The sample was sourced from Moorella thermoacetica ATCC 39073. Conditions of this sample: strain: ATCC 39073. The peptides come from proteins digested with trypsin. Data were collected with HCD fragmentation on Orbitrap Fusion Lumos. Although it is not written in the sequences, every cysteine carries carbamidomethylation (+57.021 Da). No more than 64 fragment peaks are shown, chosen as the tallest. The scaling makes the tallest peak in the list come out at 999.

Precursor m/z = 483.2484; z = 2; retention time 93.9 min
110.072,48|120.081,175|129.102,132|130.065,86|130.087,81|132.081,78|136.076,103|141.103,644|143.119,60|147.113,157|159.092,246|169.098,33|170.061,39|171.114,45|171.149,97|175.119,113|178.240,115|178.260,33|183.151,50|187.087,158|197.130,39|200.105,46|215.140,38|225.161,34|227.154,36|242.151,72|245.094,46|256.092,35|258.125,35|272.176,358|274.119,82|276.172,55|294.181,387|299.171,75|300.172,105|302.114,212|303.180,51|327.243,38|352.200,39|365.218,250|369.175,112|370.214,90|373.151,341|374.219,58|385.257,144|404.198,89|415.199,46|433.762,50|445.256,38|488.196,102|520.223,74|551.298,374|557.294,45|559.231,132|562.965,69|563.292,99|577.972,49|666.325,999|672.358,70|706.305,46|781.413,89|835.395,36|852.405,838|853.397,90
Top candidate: LWDWAFK
How sure: high
Formula: C50H64N10O10
Intensity explained: 60%
Cleavages seen: 6 of 6
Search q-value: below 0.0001
Order not shown by the fragments: none
Ion assignments:
  147.113 y(1)
  294.181 y(2)
  365.218 y(3)
  551.298 y(4)
  666.325 y(5)
  852.405 y(6)
  300.172 b(2)
  415.199 b(3)
  129.102 y(1)-H2O
  130.087 y(1)-NH3
  276.172 y(2)-H2O
  272.176 a(2)
  258.125 internal WA
  274.119 internal WD-CO
  302.114 internal WD
  373.151 internal DWA
  488.196 internal WDW
  520.223 internal DWAF
  559.231 internal WDWA
  120.081 imm F
  159.092 imm W